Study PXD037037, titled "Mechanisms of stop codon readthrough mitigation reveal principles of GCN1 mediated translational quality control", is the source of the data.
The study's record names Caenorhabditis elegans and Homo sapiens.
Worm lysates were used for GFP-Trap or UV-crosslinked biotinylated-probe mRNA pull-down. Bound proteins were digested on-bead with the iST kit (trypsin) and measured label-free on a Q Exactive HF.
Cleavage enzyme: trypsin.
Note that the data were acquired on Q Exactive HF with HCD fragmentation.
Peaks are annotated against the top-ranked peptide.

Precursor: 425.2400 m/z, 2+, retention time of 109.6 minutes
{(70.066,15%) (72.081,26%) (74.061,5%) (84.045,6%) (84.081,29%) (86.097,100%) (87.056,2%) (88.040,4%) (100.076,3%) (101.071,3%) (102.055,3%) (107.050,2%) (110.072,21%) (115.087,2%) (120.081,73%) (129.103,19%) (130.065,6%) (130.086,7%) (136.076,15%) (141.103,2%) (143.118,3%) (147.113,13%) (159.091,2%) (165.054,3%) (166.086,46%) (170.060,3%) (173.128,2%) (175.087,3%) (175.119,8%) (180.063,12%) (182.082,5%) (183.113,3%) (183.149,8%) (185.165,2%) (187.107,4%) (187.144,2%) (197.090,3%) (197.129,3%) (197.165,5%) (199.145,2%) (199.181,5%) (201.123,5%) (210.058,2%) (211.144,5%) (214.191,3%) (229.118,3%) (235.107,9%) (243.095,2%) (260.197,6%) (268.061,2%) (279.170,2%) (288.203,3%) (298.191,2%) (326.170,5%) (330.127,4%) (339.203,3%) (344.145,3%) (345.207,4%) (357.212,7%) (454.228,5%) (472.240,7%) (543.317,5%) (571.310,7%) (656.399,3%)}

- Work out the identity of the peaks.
  y1 at 166.086, y2 at 279.170, b3 at 357.212, b4 at 472.240, b5 at 571.310, b3-H2O at 339.203, b4-H2O at 454.228, a2 at 214.191, a5 at 543.317, LD-CO internal at 201.123, LD internal at 229.118, LDD internal at 344.145, immonium V at 72.081, immonium K-NH3 at 84.081, immonium L/I at 86.097, immonium D at 88.040, immonium F at 120.081

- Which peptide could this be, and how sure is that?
  KLDDVLF
Probability: 95%
Close rivals: none

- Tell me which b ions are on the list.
  b3, b4 and b5.